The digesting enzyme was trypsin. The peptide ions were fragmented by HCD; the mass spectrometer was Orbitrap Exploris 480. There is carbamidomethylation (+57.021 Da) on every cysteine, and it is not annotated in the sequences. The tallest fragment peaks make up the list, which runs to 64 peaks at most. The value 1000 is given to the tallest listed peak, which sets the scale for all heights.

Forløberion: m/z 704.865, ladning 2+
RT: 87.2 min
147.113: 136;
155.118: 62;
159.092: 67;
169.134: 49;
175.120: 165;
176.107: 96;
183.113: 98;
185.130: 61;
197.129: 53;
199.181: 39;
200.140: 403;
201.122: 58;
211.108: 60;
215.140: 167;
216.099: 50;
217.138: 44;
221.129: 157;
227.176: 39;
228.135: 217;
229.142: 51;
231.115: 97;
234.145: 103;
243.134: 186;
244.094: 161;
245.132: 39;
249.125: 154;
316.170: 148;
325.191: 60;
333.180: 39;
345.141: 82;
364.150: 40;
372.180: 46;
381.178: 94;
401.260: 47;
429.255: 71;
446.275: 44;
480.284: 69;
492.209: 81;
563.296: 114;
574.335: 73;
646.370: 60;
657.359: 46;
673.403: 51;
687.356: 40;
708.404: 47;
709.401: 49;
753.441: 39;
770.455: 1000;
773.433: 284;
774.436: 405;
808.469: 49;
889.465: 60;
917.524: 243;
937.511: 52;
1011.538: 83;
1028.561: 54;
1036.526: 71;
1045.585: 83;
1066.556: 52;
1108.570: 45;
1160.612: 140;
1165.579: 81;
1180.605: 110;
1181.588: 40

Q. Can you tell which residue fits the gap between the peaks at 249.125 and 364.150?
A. Delta = 115.025; match: aspartate (D) (residue mass 115.027).

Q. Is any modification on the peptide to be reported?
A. Nope.

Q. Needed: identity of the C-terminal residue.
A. That is arginine (R).

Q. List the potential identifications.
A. FTDQFPVQLSAR (99%)

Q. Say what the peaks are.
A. 175.120 [y1+]; 221.129 [a2+]; 231.115 [b2-H2O+]; 249.125 [b2+]; 325.191 [int(PVQ)]; 345.141 [int(TDQ)]; 364.150 [b3+]; 446.275 [y4+]; 492.209 [b4+]; 574.335 [y5+]; 673.403 [y6+]; 770.455 [y7+]; 917.524 [y8+]; 1028.561 [y9-NH3+]; 1045.585 [y9+]; 1160.612 [y10+]

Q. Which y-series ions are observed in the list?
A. y1, y4, y5, y6, y7, y8, y9 and y10.

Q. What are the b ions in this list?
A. b2, b3 and b4.